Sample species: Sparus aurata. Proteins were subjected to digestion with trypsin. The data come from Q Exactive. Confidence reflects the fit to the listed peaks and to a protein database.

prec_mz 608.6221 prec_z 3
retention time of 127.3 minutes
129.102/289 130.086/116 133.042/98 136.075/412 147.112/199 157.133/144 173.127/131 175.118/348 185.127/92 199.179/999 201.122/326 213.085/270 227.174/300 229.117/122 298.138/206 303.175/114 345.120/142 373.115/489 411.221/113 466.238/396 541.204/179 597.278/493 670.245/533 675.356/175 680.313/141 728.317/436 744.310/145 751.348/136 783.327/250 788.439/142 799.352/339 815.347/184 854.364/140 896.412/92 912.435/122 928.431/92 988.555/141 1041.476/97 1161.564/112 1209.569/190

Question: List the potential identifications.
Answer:
* LIPDC[Carbamidomethyl]PAELAM[Oxidation]MYQR	0.98

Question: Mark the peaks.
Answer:
- 175.118: y1 +R
- 303.175: y2 +Q
- 466.238: y3 +Y
- 597.278: y4 +M
- 744.310: y5 +M[Oxidation]
- 815.347: y6 +A
- 928.431: y7 +L
- 227.174: b2 +LI
- 896.412: b8
- 680.313: y5-CH4SO
- 751.348: y6-CH4SO
- 1161.564: y10-CH4SO
- 199.179: a2
- 157.133: int LA-CO
- 185.127: int LA
- 213.085: int PD
- 298.138: int PAE
- 373.115: int PDC[Carbamidomethyl]
- 411.221: int PAEL
- 541.204: int PDC[Carbamidomethyl]PA
- 670.245: int PDC[Carbamidomethyl]PAE
- 133.042: imm(C(cam))
- 136.075: imm(Y)

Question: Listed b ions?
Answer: b2 and b8.